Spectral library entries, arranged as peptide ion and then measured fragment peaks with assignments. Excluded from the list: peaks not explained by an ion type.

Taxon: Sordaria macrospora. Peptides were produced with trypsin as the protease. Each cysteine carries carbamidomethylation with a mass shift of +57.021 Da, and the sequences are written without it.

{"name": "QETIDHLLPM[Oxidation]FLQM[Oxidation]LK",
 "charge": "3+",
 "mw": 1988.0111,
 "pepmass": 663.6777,
 "data": [[147.112, 133, "y1"], [230.113, 98, "a2"], [241.082, 85, "b2-NH3"], [245.095, 258, "int PM[Oxidation]"], [353.660, 496, "b6-H2O^2+"], [366.177, 139, "int IDH"], [407.230, 98, "y3"], [466.742, 76, "b8-H2O^2+"], [479.260, 100, "int IDHL"], [488.270, 417, "y8-CH4SO^2+"], [517.276, 107, "y4-H2O"], [518.262, 84, "y4-NH3"], [520.269, 550, "y8^2+"], [535.291, 174, "y4"], [569.251, 263, "b5-H2O"], [584.373, 94, "y5-CH4SO"], [648.376, 221, "y5"], [706.311, 411, "b6-H2O"], [707.300, 529, "b6-NH3"], [724.320, 122, "b6"], [731.441, 301, "y6-CH4SO"], [795.440, 488, "y6"], [819.400, 543, "b7-H2O"], [820.382, 593, "b7-NH3"], [837.406, 122, "b7"], [866.463, 125, "y14^2+"], [878.474, 194, "y7-CH4SO"], [932.477, 173, "b8-H2O"], [933.467, 713, "b8-NH3"], [950.482, 93, "b8"], [975.529, 1000, "y8-CH4SO"], [1039.525, 618, "y8"], [1152.613, 78, "y9"], [1436.716, 140, "b12-H2O"]]}
Reliability: secure, 99%

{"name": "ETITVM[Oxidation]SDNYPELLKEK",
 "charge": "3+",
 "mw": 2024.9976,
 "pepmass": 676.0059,
 "data": [[147.113, 91, "y1"], [173.128, 209, "int TV-CO"], [187.145, 102, "int TI-CO"], [197.128, 60, "int TI-H2O"], [201.123, 151, "int TV"], [203.102, 103, "a2"], [213.087, 202, "b2-H2O"], [215.138, 90, "int TI"], [227.102, 64, "int PE"], [231.097, 107, "b2"], [247.111, 62, "int VM[Oxidation]"], [258.145, 80, "y2-H2O"], [276.155, 99, "y2"], [326.171, 99, "b3-H2O"], [340.188, 81, "int PEL"], [348.159, 60, "int TVM[Oxidation]"], [404.250, 175, "y3"], [427.218, 217, "b4-H2O"], [428.762, 163, "y7^2+"], [464.145, 79, "int M[Oxidation]SDN"], [517.333, 94, "y4"], [630.418, 108, "y5"], [668.337, 93, "y11^2+"], [709.861, 165, "y12-CH4SO^2+"], [741.860, 353, "y12^2+"], [809.916, 86, "y14-CH4SO^2+"], [841.917, 187, "y14^2+"], [856.512, 1000, "y7"], [1133.625, 183, "y9"], [1335.673, 391, "y11"]]}
Reliability: secure, 99%